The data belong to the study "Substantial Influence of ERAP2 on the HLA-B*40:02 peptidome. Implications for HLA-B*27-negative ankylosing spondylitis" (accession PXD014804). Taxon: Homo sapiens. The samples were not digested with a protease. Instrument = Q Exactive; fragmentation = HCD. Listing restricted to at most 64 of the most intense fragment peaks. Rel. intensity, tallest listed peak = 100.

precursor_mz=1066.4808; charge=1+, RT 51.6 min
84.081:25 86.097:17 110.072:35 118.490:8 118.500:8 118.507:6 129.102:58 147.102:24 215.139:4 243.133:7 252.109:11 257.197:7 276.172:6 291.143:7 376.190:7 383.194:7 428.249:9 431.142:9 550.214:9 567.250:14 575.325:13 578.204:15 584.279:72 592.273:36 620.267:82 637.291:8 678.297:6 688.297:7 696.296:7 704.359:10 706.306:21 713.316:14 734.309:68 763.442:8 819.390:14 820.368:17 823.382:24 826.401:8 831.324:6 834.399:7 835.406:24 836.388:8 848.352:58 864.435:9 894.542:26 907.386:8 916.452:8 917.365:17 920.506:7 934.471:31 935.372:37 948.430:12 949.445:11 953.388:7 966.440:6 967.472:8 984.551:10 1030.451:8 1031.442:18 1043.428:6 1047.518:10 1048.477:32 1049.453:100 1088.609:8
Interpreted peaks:
86.097  Imm-L/I
110.072  Imm-H
215.139  internal EL-CO
243.133  internal EL
252.109  internal HN
567.250  y5-NH3
584.279  y5
592.273  a5
620.267  b5
696.296  y6-NH3
713.316  y6
734.309  b6
826.401  y7
831.324  b7-NH3
848.352  b7
907.386  a8
917.365  b8-H2O
935.372  b8
1048.477  precursor-H2O
1049.453  precursor-NH3
Peptide candidates:
  (pyro)-QELEHNNSL | 0.99
Mods: cyclisation to pyroglutamate on the N-terminus; Elemental formula: C44H67N13O18; Monoisotopic mass: 1065.4727 Da; Precursor mass error: +0.8 ppm; Explained intensity: 53%; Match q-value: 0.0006; Protein: PDZ domain-containing protein 8 (PDZD8, Q8NEN9); Species: Homo sapiens; Order not shown by the fragments: Q1-E2